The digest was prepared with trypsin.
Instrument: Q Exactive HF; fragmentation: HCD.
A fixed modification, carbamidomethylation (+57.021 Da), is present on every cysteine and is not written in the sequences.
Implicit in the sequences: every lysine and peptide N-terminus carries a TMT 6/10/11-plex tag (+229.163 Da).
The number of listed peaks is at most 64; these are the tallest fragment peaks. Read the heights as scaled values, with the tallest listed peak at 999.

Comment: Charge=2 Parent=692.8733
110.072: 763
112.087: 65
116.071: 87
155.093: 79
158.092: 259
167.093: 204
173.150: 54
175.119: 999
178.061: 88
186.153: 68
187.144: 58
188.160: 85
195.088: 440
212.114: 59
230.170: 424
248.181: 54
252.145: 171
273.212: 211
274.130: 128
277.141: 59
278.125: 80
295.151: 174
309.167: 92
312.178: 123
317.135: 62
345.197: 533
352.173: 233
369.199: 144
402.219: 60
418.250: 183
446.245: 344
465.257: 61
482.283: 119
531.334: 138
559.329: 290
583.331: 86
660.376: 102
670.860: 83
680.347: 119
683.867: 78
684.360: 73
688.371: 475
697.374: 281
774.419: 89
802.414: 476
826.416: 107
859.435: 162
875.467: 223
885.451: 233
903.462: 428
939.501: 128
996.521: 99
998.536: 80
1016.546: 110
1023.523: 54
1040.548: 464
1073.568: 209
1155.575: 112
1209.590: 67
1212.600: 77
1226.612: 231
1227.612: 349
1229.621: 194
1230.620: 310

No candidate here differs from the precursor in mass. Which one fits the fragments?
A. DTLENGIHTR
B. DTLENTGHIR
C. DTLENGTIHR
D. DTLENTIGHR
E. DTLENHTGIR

The answer is DTLENTIGHR, option D. Matching the b and y ions to the spectrum gives 12 for A, 13 for B, 14 for C, 17 for D and 11 for E.

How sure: 0.99
Annotated peaks:
y1 175.119
imm(H) 110.072
b1 345.197
b5 802.414
b4 688.371
y9 1040.548
int GH 195.088
b6 903.462
cleaved tag 230.170
b2 446.245
b3 559.329
y6 697.374
y1-NH3 158.092
b6-H2O 885.451
y3-NH3 352.173
a6 875.467
b8 1073.568
int GH-CO 167.093
a2 418.250
y2-NH3 295.151
y3 369.199
a3 531.334
y8 939.501
y2 312.178
y6-NH3 680.347
y4 482.283
b7 1016.546
y7 826.416
a4 660.376
a5 774.419
y5 583.331
b7-H2O 998.536
precursor-H2O^2 683.867
precursor-NH3^2 684.360
imm(R-NH3) 112.087
y4-NH3 465.257
y9-NH3 1023.523